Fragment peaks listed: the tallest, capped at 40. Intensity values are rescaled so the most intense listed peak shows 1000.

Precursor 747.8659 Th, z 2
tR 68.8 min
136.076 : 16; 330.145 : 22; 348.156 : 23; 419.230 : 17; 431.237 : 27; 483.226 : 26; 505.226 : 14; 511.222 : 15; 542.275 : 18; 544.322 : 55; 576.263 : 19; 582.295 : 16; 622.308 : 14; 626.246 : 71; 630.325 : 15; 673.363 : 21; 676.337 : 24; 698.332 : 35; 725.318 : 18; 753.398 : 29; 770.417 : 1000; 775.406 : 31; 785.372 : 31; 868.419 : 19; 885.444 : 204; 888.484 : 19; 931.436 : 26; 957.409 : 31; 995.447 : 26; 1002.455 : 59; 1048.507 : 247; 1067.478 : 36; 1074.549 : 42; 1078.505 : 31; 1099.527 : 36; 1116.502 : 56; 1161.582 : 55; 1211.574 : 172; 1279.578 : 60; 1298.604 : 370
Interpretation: VPSYYDPEIGGAAR, firm
PTMs: none
Calculated monoisotopic mass: 1493.7151 Da
Explained intensity: 77%
Backbone bonds with an ion: 9 of 13
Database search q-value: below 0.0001
Protein match: Nmda receptor glutamate-binding chain (BN1205_093700, B6KA35)
Organism: Toxoplasma gondii
Precursor neutral mass: 1493.717 Da
Stretches of unproven order: G10-R14
Ion assignments: 136.076 [Imm-Y]; 330.145 [internal-PSY-H2O]; 348.156 [internal-PSY]; 431.237 [y5+]; 511.222 [internal-PSYY]; 544.322 [y6+]; 626.246 [internal-PSYYD]; 673.363 [y7+]; 698.332 [y13++]; 725.318 [b6+]; 753.398 [y8-NH3+]; 770.417 [y8+]; 868.419 [y9-NH3+]; 885.444 [y9+]; 1048.507 [y10+]; 1211.574 [y11+]; 1298.604 [y12+]

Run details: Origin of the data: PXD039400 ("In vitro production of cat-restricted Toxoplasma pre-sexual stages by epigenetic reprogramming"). The study's record names Homo sapiens and Toxoplasma gondii RH. Sample details: strain: RH AP2XII-1 mAID / AP2XI-2 mAID; material: infected human foreskin fibroblast cells; genotype: AP2XII-1 and AP2XI-2 conditional double knockdown (auxin-inducible degron); treatment: indole-3-acetic acid (AP2 depletion); time: 48 h; medium: DMEM with 10% fetal bovine serum. Digest: trypsin. The mass spectrometer was Q Exactive HF.